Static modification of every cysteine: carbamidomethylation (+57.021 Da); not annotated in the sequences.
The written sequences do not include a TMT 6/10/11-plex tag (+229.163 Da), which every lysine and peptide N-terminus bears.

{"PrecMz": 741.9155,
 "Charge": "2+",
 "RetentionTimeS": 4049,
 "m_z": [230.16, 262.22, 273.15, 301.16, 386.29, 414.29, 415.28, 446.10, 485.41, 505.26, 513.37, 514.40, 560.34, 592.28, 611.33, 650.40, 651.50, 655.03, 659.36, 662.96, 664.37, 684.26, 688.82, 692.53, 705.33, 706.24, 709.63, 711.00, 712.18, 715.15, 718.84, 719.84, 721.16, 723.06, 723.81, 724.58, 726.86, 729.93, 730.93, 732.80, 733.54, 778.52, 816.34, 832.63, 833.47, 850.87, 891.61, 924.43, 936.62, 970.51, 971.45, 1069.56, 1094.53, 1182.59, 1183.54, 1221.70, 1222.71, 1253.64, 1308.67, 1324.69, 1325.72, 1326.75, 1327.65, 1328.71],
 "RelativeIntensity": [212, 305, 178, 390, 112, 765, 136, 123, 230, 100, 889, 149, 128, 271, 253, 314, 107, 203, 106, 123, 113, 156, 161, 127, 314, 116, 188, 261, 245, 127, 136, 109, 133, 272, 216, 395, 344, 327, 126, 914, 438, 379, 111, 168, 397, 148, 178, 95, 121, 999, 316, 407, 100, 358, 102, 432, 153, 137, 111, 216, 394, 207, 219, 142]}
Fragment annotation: 262.22 -> y(2) +SR, 505.26 -> y(4) +NE, 592.28 -> y(5) +S, 705.33 -> y(6) +L, 833.47 -> y(7) +Q, 970.51 -> y(8) +H, 1069.56 -> y(9) +V, 1182.59 -> y(10) +L, 301.16 -> b(1) +A, 414.29 -> b(2) +L, 513.37 -> b(3) +V, 650.40 -> b(4) +H, 778.52 -> b(5) +Q, 891.61 -> b(6) +L, 1221.70 -> b(9) +SNE, 611.33 -> b(9) 2+, 1308.67 -> b(10) +S, 655.03 -> b(10) 2+, 273.15 -> a(1), 386.29 -> a(2), 485.41 -> a(3), 732.80 -> parent-H2O 2+, 415.28 -> b(2) iso1, 514.40 -> b(3) iso1, 651.50 -> b(4) iso1, 706.24 -> y(6) iso1, 971.45 -> y(8) iso1, 1183.54 -> y(10) iso1, 1222.71 -> b(9) iso1
Peptide candidates: {"ALVHQLSNESR": "99%"}
Calculated monoisotopic mass: 1481.8153 Da; Mass error: +0.8 ppm; Bond coverage: 9 of 10; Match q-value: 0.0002; From protein: Oxysterol-binding protein-related protein 3 (OSBPL3, Q9H4L5); Position in protein: 431-441; Taxon: Homo sapiens; Precursor neutral mass: 1481.816 Da

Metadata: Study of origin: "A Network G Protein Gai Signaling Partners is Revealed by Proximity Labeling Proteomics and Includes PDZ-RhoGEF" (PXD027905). Taxon: Homo sapiens. The peptides result from digestion with trypsin. Acquired on Orbitrap Fusion with CID. Fragment m/z values are accurate only to about 0.5.